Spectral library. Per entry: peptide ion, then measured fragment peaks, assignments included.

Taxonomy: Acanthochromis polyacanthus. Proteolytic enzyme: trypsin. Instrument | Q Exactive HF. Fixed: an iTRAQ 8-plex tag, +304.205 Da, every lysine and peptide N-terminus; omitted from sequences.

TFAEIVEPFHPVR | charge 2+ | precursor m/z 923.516
101.072 = 2
101.088 = 3
110.072 = 34 [H immonium]
112.087 = 2 [R-NH3 immonium]
124.087 = 3
136.076 = 6
139.087 = 25
141.093 = 8
141.104 = 17
143.100 = 34
145.110 = 32
147.108 = 25
149.116 = 23
157.097 = 11
157.110 = 2 [y1-H2O]
158.092 = 3 [y1-NH3]
159.104 = 6
161.111 = 18
162.094 = 3
163.098 = 3
163.112 = 3
165.117 = 9
166.102 = 3
169.134 = 3 [int PV-CO]
175.119 = 64 [y1]
197.128 = 5 [int PV]
201.183 = 100
203.184 = 19
205.190 = 47
219.193 = 54
221.194 = 9
223.200 = 22
235.120 = 2 [int HP]
255.110 = 2
257.093 = 2
259.093 = 2
304.224 = 3
305.210 = 21 [intact tag]
307.148 = 3
311.207 = 3
323.221 = 7
335.143 = 3
354.217 = 11 [y3-NH3]
355.215 = 2
362.228 = 25
371.240 = 35 [y3]
376.249 = 2
378.263 = 3 [a1]
382.188 = 8 [int PFH]
388.246 = 45
404.280 = 7
406.257 = 40 [b1]
418.293 = 9
420.239 = 2
434.252 = 2
451.315 = 13
468.272 = 2
481.303 = 3
491.272 = 3 [y4-NH3]
507.321 = 6
508.299 = 14 [y4]
525.331 = 12 [a2]
535.229 = 2
535.315 = 12 [b2-H2O]
553.327 = 22 [b2]
596.369 = 3 [a3]
608.371 = 2
624.364 = 23 [b3]
725.407 = 7
735.396 = 12 [b4-H2O]
752.420 = 74 [y6]
753.413 = 71 [b4]
838.495 = 3 [a5]
864.445 = 2 [y7-NH3]
866.487 = 23 [b5]
881.464 = 18 [y7]
914.505 = 3 [precursor-H2O++]
915.001 = 3 [precursor-NH3++]
965.560 = 18 [b6]
980.526 = 24 [y8]
1076.581 = 3 [b7-H2O]
1093.616 = 24 [y9]
1094.606 = 31 [b7]
1171.577 = 2
1204.655 = 2 [y10-H2O]
1222.664 = 19 [y10]
1293.695 = 22 [y11]
1338.729 = 5 [b9]
1440.767 = 32 [y12]
1475.770 = 3 [b10]
1497.783 = 2
1523.804 = 3
1524.797 = 6
1541.815 = 54
1627.819 = 6
1687.893 = 2
1699.881 = 2
1701.908 = 5
1703.905 = 2
1706.898 = 2
How sure: very strong